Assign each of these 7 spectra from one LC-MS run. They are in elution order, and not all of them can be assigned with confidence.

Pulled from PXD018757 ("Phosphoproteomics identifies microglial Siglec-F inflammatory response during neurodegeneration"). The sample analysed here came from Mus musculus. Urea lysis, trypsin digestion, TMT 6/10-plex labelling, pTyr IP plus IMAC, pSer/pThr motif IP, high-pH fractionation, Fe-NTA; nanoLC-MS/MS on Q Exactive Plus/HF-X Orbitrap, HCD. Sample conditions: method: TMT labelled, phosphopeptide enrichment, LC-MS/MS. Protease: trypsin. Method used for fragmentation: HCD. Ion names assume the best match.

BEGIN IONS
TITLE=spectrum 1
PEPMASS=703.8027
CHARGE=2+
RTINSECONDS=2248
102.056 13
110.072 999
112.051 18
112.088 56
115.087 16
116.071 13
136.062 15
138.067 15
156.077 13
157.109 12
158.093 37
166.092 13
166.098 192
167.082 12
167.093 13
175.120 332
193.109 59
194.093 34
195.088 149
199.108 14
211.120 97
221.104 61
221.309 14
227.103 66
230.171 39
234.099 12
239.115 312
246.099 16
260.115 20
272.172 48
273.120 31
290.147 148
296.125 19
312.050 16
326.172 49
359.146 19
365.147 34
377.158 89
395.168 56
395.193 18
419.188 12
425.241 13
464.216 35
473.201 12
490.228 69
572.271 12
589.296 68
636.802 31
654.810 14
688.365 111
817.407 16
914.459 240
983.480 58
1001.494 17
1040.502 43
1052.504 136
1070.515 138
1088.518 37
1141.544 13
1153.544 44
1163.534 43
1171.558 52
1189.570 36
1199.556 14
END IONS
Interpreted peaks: nothing assigned
Interpretation: unassigned

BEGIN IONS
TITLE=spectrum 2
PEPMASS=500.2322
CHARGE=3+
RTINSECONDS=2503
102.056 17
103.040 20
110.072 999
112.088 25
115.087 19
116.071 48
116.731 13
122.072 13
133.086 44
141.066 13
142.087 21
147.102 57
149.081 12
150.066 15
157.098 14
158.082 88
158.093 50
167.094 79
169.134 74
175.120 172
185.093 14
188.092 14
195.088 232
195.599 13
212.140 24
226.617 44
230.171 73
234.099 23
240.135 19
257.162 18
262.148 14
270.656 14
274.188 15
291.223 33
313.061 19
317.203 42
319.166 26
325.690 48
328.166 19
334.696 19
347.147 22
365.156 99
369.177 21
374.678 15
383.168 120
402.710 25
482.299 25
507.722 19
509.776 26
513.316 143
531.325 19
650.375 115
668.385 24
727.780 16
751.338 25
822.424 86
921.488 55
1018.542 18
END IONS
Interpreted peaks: nothing assigned
Interpretation: no reliable match

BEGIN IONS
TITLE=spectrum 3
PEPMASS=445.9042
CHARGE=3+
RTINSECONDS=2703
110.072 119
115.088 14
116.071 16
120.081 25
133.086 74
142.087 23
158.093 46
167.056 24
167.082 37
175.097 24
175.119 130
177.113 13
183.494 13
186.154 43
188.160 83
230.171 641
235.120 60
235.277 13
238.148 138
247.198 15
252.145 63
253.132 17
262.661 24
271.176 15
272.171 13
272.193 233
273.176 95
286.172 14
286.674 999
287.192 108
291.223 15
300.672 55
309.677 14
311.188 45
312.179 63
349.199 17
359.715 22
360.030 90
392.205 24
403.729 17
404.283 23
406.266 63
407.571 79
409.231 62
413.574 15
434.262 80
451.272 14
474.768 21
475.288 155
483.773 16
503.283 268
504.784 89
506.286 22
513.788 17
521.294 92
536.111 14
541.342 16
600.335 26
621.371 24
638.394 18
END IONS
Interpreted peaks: nothing assigned
Interpretation: none found

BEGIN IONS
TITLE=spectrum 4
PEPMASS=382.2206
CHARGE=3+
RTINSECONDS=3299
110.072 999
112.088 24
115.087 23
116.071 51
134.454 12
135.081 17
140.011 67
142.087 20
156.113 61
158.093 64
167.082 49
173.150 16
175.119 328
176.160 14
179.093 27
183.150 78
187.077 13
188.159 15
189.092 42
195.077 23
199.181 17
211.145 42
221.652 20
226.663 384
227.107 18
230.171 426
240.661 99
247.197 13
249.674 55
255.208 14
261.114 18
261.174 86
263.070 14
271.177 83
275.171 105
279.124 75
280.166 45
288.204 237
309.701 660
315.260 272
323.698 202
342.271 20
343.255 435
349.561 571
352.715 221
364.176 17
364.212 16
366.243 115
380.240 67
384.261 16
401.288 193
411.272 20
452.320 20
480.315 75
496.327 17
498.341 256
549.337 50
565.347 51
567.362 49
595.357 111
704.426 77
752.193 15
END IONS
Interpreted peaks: 110.072 (immonium H), 112.088 (immonium R-NH3), 158.093 (y1-NH3), 175.119 (y1), 183.150 (PI-CO internal), 211.145 (PI internal), 230.171 (whole tag), 240.661 (b2^2), 249.674 (y4^2), 271.177 (y2-NH3), 275.171 (b3-H3PO4^2), 288.204 (y2), 315.260 (a1), 323.698 (b4-H3PO4^2), 343.255 (b1), 349.561 (prec-H3PO4^3), 352.715 (y6-H3PO4^2), 380.240 (b5-H3PO4^2), 384.261 (y3-NH3), 401.288 (y3), 452.320 (a2), 480.315 (b2), 498.341 (y4), 549.337 (b3-H3PO4), 567.362 (y5-H3PO4), 704.426 (y6-H3PO4)
Interpretation: [TMT6plex]-IHS[Phospho]PIIR, probability 0.95
PTMs: a TMT 6/10/11-plex tag on the N-terminus and phosphorylation on S3
Elemental formula: C46[13C]4H87N13[15N]O14P
Mass error: +2.7 ppm
Matched intensity: 70%
Bond coverage: 6 of 6
Order not shown by the fragments: none

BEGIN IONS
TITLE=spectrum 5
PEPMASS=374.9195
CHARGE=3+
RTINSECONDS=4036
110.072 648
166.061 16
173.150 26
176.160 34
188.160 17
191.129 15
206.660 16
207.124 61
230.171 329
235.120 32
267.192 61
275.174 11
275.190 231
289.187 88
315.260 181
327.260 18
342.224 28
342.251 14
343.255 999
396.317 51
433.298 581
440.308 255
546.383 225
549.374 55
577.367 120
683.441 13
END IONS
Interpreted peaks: nothing assigned
Interpretation: no peptide assigned

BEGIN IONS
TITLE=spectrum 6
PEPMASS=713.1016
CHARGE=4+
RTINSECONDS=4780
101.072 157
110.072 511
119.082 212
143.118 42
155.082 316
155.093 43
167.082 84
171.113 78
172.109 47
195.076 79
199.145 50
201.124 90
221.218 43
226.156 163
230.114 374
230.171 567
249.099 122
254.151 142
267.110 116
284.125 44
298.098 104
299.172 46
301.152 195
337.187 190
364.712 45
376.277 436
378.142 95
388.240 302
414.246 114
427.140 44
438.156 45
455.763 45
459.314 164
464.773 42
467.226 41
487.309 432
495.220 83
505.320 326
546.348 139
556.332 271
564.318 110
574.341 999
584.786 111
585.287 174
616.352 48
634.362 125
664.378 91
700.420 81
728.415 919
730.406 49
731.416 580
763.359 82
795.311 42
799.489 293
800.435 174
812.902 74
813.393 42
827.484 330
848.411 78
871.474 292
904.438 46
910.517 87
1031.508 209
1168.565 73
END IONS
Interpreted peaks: nothing assigned
Interpretation: no reliable match

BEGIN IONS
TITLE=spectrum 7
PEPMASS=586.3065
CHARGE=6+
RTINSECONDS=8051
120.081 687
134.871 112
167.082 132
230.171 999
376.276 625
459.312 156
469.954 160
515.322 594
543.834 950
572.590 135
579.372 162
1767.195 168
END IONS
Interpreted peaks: nothing assigned
Interpretation: unassigned